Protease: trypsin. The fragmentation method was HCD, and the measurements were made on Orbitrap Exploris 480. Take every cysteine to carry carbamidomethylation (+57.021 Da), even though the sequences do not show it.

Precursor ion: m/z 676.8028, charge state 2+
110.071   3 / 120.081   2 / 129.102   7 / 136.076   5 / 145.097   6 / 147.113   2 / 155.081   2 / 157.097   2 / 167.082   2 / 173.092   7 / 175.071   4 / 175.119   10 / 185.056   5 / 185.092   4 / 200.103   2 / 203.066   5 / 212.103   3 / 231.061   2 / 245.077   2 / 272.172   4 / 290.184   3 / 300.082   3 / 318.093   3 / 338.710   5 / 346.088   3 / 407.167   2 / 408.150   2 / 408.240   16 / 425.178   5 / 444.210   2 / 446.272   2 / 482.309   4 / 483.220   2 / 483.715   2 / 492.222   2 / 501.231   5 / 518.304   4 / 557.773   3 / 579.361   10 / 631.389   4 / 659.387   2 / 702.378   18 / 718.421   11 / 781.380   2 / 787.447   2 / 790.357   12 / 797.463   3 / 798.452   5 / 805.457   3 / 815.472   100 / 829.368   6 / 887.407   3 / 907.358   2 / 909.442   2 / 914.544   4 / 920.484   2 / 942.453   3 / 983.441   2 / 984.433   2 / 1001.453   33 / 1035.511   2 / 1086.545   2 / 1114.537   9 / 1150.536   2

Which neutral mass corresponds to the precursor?
Subtract 1.00728 from the m/z and multiply the result by 2: 1351.591 Da.

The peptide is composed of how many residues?
Number of residues: 12.

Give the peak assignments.
y1 +R: 175.119
y2 +P: 272.172
y4 +PL: 482.309
y5 +P: 579.361
y6²⁺ +P: 338.710
y7 +E: 805.457
y8 +D: 920.484
y9 +D: 1035.511
y10 +D: 1150.536
b2 +DS: 203.066
b3 +D: 318.093
y6-NH3: 659.387
y7-H2O: 787.447
b2-H2O: 185.056
b3-H2O: 300.082
a2: 175.071

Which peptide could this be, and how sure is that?
1. DSDDDEPPPLPR (confident)

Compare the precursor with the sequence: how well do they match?
Taking 676.8019 as the calculated m/z, the error equals +1.4 ppm.

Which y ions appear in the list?
y1, y2, y4, y5, y6, y7, y8, y9 and y10.